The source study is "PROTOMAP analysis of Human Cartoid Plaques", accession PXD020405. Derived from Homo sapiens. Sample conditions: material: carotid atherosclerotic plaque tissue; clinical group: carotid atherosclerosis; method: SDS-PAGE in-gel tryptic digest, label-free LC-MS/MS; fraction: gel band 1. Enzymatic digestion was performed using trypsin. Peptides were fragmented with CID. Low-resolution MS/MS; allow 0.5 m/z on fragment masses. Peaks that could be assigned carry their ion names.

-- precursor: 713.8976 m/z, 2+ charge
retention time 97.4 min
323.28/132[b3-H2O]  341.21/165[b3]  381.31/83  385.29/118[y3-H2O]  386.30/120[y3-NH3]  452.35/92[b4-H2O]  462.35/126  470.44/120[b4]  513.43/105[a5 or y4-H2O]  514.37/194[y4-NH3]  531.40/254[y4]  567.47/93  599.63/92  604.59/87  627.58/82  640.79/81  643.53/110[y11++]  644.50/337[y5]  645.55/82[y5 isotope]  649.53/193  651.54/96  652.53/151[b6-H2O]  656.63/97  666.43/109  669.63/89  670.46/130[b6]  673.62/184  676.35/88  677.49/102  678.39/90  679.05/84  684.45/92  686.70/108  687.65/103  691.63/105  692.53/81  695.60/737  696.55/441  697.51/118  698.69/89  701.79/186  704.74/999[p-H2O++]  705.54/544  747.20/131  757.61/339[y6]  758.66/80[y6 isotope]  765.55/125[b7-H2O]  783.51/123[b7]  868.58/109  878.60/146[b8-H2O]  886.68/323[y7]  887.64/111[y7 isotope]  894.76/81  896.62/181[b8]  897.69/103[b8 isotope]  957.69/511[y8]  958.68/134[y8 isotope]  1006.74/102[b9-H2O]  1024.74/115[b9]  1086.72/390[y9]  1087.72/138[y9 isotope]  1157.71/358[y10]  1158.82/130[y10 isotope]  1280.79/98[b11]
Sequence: (+27.99)-LKAEAELLQQQK [good, 85%]
Mods: formylation on the N-terminus; Chemical formula: C62H107N17O21; Calculated mass: 1425.7827 Da; Precursor mass error: -1.5 ppm; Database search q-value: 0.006; Protein: Plectin (PLEC, Q15149); Species: Homo sapiens; Precursor neutral mass: 1425.781 Da; Residues whose order the peaks leave open: none